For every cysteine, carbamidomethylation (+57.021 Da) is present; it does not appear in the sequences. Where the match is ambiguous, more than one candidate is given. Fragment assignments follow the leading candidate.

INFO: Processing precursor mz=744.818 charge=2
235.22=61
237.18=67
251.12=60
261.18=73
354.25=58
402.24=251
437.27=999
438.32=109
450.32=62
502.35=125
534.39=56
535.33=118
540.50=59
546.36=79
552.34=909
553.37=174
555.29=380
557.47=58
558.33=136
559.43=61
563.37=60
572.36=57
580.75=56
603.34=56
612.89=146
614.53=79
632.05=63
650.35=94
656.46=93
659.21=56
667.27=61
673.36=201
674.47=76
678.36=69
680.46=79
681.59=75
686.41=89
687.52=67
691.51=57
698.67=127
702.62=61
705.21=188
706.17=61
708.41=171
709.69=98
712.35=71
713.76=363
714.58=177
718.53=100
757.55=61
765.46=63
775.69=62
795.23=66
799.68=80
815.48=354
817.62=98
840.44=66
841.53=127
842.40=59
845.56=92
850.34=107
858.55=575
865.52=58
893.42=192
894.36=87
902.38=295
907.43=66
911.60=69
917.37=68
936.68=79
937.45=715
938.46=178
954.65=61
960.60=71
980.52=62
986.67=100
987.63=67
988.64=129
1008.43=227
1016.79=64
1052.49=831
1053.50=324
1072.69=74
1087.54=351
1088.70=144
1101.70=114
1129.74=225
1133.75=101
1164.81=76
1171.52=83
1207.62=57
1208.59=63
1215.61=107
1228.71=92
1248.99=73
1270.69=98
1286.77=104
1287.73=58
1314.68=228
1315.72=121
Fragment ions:
y3 +YVR 437.27
y4 +D 552.34
y5 +D 667.27
y9 1087.54
y10++ +D[Cation:Na] 612.89
b3 +TYD[Cation:Na] 402.24
b6 +SYL 765.46
b8 +GD 937.45
b9 +D 1052.49
b10 +Y 1215.61
b11 +V 1314.68
y4-H2O 534.39
y5-NH3 650.35
y10-NH3 1207.62
a2 237.18
y4-NH3 or y9-H2O++ 535.33
y3 isotope 438.32
y4 isotope 553.37
b8 isotope 938.46
b9 isotope 1053.50
y9 isotope 1088.70
b11 isotope 1315.72
Best candidate: TYDSYLGDDYVR, carrying a sodium ion in place of a proton (+21.982 Da) at an undetermined site
Estimated confidence: 90%
Close rivals: -
Observed mass: 1487.621 Da

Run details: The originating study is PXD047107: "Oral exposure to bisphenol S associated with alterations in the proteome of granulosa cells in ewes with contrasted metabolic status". The sample was sourced from Ovis aries. Sample conditions: strain: Ile-de-France; material: granulosa cells from preovulatory follicles; fraction: gel band 1. Protease used: trypsin. Spectra were acquired on LTQ Orbitrap Velos. Fragment tolerance: 0.5 m/z.